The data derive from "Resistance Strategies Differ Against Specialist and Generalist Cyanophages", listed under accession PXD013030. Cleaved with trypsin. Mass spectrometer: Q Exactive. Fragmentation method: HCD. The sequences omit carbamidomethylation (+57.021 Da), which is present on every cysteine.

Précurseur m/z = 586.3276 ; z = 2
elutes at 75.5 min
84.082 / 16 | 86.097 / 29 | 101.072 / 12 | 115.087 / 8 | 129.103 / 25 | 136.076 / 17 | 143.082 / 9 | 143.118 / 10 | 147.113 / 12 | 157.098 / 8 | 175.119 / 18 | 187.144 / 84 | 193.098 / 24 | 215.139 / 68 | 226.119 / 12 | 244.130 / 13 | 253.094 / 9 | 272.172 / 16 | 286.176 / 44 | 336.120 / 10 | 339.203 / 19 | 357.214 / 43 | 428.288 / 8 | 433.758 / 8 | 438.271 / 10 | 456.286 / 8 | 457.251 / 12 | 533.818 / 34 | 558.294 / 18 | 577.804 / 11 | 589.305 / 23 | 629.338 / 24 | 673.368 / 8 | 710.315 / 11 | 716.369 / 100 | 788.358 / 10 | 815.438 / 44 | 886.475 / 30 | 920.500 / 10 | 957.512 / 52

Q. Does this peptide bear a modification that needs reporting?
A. The answer is no.

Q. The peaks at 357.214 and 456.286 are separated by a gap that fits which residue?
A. A gap of 99.072 fits valine (V), residue mass 99.068.

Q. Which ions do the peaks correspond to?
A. 175.119 -> y1, 272.172 -> y2, 457.251 -> y4, 629.338 -> y6, 716.369 -> y7, 815.438 -> y8, 886.475 -> y9, 957.512 -> y10, 215.139 -> b2, 286.176 -> b3, 357.214 -> b4, 456.286 -> b5, 339.203 -> b4-H2O, 438.271 -> b5-H2O, 187.144 -> a2, 428.288 -> a5, 115.087 -> internal-AA-CO, 143.082 -> internal-AA, 226.119 -> internal-QP, 86.097 -> Imm-L/I, 101.072 -> Imm-Q

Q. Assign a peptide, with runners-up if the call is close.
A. TLAAVSATGQPR - 99%

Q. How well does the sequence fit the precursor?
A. theoretical_mz=586.3251; error=+4.2 ppm.

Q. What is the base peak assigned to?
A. For m/z 716.369, the assignment is y7: the last 7 residues (SATGQPR), charge 1+.